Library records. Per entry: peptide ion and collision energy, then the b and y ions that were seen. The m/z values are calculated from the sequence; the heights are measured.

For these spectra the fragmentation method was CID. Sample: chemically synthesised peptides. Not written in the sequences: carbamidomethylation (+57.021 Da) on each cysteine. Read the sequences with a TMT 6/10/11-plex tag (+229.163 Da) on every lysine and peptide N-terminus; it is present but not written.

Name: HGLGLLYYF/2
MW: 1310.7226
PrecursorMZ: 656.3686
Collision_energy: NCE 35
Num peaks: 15
297.682 2 b4++
329.150 17 y2+
354.224 11 b5++
367.229 2 b1+
410.766 46 b6++
492.213 100 y3+
537.335 4 b3+
573.829 81 b8++
594.356 4 b4+
605.297 3 y4+
707.440 17 b5+
820.524 36 b6+
945.508 2 y8+
983.588 40 b7+
1146.651 1 b8+

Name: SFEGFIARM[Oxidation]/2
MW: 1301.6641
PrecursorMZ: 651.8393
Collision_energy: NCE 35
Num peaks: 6
569.316 100 b8++
593.313 83 b3+
710.365 33 y6+
797.403 17 b5+
910.487 17 b6+
981.524 17 b7+

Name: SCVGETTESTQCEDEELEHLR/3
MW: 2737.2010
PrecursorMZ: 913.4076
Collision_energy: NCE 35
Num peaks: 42
288.203 14 y2+
317.202 8 b1+
334.198 4 y5++
398.719 4 y6++
425.262 60 y3+
463.241 10 y7++
477.233 8 b2+
520.754 16 y8++
554.305 64 y4+
576.301 32 b3+
633.323 14 b4+
665.291 24 y10++
667.389 54 y5+
729.320 4 y11++
762.365 66 b5+
779.844 16 y12++
796.431 50 y6+
823.360 48 y13++
863.413 100 b6+
887.881 8 y14++
925.474 34 y7+
938.405 6 y15++
964.461 36 b7+
988.929 8 y16++
1040.501 32 y8+
1081.961 18 y18++
1093.503 90 b8+
1169.543 32 y9+
1180.535 34 b9+
1211.510 6 y20++
1226.010 20 b19++
1281.583 22 b10+
1282.552 56 b20++
1329.574 48 y10+
1409.642 30 b11+
1457.633 4 y11+
1558.680 8 y12+
1569.672 8 b12+
1645.712 8 y13+
1698.715 4 b13+
1813.742 4 b14+
1942.784 2 b15+

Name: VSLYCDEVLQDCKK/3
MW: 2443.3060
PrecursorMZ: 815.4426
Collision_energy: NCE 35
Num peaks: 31
329.239 19 b1+
376.276 29 y1+
416.271 17 b2+
447.286 97 y3++
504.799 19 y4++
529.355 28 b3+
568.829 21 y5++
625.371 36 y6++
674.905 28 y7++
692.418 33 b4+
733.534 14 y2+
739.426 100 y8++
796.940 34 y9++
852.449 10 b5+
876.955 19 y10++
893.564 28 y3+
958.487 38 y11++
967.476 57 b6+
1008.591 26 y4+
1015.029 19 y12++
1035.026 14 b13++
1058.545 98 y13++
1096.518 38 b7+
1136.650 40 y5+
1195.587 24 b8+
1249.734 21 y6+
1308.671 14 b9+
1348.802 3 y7+
1436.729 7 b10+
1477.845 3 y8+
1551.756 34 b11+

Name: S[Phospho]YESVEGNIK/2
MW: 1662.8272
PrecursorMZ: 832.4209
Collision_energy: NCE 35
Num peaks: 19
376.276 47 y1+
397.169 17 b1+
488.287 3 y7++
489.360 25 y2+
560.232 2 b2+
603.403 10 y3+
660.424 100 y4+
689.274 40 b3+
776.307 6 b4+
789.467 62 y5+
875.375 3 b5+
888.535 31 y6+
975.567 66 y7+
1004.418 43 b6+
1061.439 5 b7+
1104.610 25 y8+
1175.482 11 b8+
1267.673 42 y9+
1288.566 21 b9+

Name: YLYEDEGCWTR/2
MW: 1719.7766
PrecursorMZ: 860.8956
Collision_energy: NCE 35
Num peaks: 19
393.234 20 b1+
462.246 3 y3+
506.318 17 b2+
608.240 2 y9++
622.277 2 y4+
669.381 11 b3+
679.298 33 y5+
798.424 19 b4+
808.341 100 y6+
913.450 85 b5+
923.368 18 y7+
1042.493 20 b6+
1052.410 10 y8+
1099.515 9 b7+
1215.474 26 y9+
1259.545 12 b8+
1328.558 18 y10+
1445.625 4 b9+
1546.672 3 b10+

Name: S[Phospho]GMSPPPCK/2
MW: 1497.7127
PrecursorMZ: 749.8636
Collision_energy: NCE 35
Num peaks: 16
365.710 2 y4++
376.276 9 y1+
397.169 8 b1+
414.236 2 y5++
454.190 2 b2+
536.306 2 y2+
585.231 13 b3+
633.359 13 y3+
672.263 14 b4+
730.412 18 y4+
769.315 2 b5+
827.465 100 y5+
914.497 16 y6+
1045.537 2 y7+
1102.559 11 y8+
1123.452 2 b8+

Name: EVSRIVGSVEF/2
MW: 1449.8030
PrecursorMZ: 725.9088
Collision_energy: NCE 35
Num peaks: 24
359.213 6 b1+
394.197 1 y3+
407.753 2 b5++
457.287 5 b6++
458.281 5 b2+
485.798 4 b7++
497.272 1 y9++
529.314 8 b8++
538.251 2 y5+
545.313 2 b3+
546.806 1 y10++
578.848 19 b9++
637.319 2 y6+
643.369 100 b10++
701.414 5 b4+
814.498 3 b5+
906.504 1 y8+
913.567 5 b6+
970.588 2 b7+
993.536 5 y9+
1057.620 5 b8+
1092.605 9 y10+
1156.689 5 b9+
1285.731 2 b10+

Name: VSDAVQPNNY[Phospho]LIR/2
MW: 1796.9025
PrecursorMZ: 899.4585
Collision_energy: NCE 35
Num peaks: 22
329.239 12 b1+
401.287 1 y3+
416.271 7 b2+
531.298 84 b3+
602.335 29 b4+
644.317 3 y4+
701.403 49 b5+
758.360 6 y5+
829.462 91 b6+
872.403 7 y6+
926.514 1 b7+
969.455 100 y7+
1040.557 4 b8+
1097.514 1 y8+
1154.600 3 b9+
1196.582 11 y9+
1267.620 64 y10+
1382.646 4 y11+
1397.630 2 b10+
1469.678 15 y12+
1510.714 3 b11+
1623.798 8 b12+

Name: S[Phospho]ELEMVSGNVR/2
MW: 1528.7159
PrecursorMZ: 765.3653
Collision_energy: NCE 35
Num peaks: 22
266.646 2 y5++
274.187 13 y2+
316.180 5 y6++
388.230 17 y3+
397.169 43 b1+
445.252 38 y4+
446.221 20 y8++
526.211 20 b2+
532.284 100 y5+
567.285 15 y10++
631.352 65 y6+
639.295 63 b3+
768.338 12 b4+
891.435 63 y8+
899.378 60 b5+
998.447 60 b6+
1004.519 55 y9+
1085.479 20 b7+
1133.562 82 y10+
1142.500 10 b8+
1256.543 47 b9+
1355.612 67 b10+

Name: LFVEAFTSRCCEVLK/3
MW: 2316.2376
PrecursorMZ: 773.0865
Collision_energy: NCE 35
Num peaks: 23
343.254 20 b1+
376.276 70 y1+
489.360 23 y2+
490.323 23 b2+
519.270 7 y6++
588.428 23 y3+
589.391 20 b3+
597.320 7 y7++
640.864 13 b9++
691.360 13 y9++
717.471 40 y4+
718.434 40 b4+
720.879 10 b10++
764.894 3 y10++
789.471 30 b5+
800.894 73 b11++
865.416 50 b12++
877.501 10 y5+
914.950 53 b13++
936.539 17 b6+
971.492 50 b14++
988.003 100 y14++
1037.532 23 y6+

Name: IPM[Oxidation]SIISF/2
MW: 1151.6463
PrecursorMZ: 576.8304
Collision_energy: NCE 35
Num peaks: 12
166.086 4 y1+
253.118 65 y2+
343.254 13 b1+
366.202 28 y3+
479.286 3 y4+
566.318 4 y5+
587.342 3 b3+
674.374 3 b4+
787.459 72 b5+
810.407 10 y7+
900.543 100 b6+
987.575 9 b7+

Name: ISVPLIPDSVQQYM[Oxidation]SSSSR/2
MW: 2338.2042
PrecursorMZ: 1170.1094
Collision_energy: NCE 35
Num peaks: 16
343.254 10 b1+
430.286 35 b2+
529.355 75 b3+
626.407 5 b4+
739.492 30 b5+
852.576 85 b6+
905.936 5 y16++
1064.655 45 b8+
1151.687 20 b9+
1275.563 50 y11+
1378.814 5 b11+
1487.643 100 y13+
1506.873 5 b12+
1600.727 10 y14+
1810.864 85 y16+
1996.964 10 y18+

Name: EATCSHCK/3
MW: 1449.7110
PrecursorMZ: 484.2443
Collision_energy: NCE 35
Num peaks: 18
337.186 52 y3++
359.213 11 b1+
376.276 72 y1+
380.702 14 y4++
430.250 12 b2+
458.213 28 b6++
460.718 21 y5++
511.241 3 y6++
531.298 14 b3+
536.306 100 y2+
538.229 16 b7++
546.760 24 y7++
673.365 23 y3+
691.328 15 b4+
760.397 16 y4+
778.360 28 b5+
915.419 3 b6+
920.428 1 y5+